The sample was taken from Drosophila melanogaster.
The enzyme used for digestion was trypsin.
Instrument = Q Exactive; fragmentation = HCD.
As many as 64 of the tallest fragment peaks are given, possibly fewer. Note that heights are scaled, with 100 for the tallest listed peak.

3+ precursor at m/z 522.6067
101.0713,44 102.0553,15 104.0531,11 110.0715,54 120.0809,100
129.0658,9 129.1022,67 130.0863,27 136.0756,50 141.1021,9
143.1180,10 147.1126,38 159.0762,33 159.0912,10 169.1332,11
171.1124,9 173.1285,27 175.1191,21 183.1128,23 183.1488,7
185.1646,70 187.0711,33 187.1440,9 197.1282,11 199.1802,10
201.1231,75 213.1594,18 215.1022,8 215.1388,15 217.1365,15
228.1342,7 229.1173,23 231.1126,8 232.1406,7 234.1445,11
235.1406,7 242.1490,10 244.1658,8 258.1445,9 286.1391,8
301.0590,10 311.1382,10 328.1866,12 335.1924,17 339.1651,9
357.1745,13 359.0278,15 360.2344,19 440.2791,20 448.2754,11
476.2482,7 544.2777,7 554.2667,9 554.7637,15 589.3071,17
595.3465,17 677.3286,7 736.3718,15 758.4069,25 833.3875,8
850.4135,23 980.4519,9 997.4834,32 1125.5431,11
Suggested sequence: IVDIQFNFNDGRK
Conf.: secure
Could also be: none in contention
Formula: C70H108N20O21; Explained intensity: 43%; Backbone bonds with an ion: 9 of 12; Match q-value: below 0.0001
Peaks accounted for: y1 = 147.1126, y3 = 360.2344, y5 = 589.3071, y6 = 736.3718, y7 = 850.4135, y8 = 997.4834, y9 = 1125.5431, y11++ = 677.3286, b2 = 213.1594, b3 = 328.1866, y1-H2O = 129.1022, y1-NH3 = 130.0863, y7-NH3 = 833.3875, y8-NH3 = 980.4519, y9-H2O++ = 554.2667, y9-NH3++ = 554.7637, a2 = 185.1646, int DIQ = 357.1745, immonium Q = 101.0713, immonium F = 120.0809